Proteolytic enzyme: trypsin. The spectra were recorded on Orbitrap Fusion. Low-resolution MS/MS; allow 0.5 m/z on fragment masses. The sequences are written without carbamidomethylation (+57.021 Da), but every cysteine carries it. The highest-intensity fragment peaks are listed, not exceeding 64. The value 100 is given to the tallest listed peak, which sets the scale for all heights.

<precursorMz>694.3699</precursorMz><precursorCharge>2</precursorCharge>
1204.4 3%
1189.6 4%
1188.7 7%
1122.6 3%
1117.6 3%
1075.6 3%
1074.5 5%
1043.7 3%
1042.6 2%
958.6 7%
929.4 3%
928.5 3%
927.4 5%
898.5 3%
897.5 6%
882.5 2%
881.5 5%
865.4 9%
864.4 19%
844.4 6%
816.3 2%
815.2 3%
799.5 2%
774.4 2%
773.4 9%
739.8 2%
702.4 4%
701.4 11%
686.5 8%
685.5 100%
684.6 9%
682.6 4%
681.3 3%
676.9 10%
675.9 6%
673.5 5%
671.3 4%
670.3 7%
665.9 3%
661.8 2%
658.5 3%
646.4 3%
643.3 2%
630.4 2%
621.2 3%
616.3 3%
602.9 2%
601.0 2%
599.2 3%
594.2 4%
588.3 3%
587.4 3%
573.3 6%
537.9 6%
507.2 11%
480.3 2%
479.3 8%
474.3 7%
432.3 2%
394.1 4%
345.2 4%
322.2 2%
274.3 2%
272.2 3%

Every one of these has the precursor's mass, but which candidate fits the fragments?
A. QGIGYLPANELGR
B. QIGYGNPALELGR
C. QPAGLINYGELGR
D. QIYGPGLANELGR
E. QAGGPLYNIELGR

E
The b and y ions that match come to 5 for A, 6 for B, 4 for C, 6 for D and 11 for E.

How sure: secure
Ion assignments: 685.5 parent-18(2+); 864.4 y7; 507.2 b6-17; 701.4 y6; 773.4 a8; 865.4 y7 13C; 474.3 y4; 1188.7 y11; 670.3 b7-17; 897.5 b9-17; 1074.5 y9; 702.4 y6 13C; 1189.6 y11 13C; 394.1 b5-17; 345.2 y3; 671.3 b7-17 13C; 1075.6 y9 13C; 587.4 y5; 898.5 b9-17 13C; 630.4 y12(2+)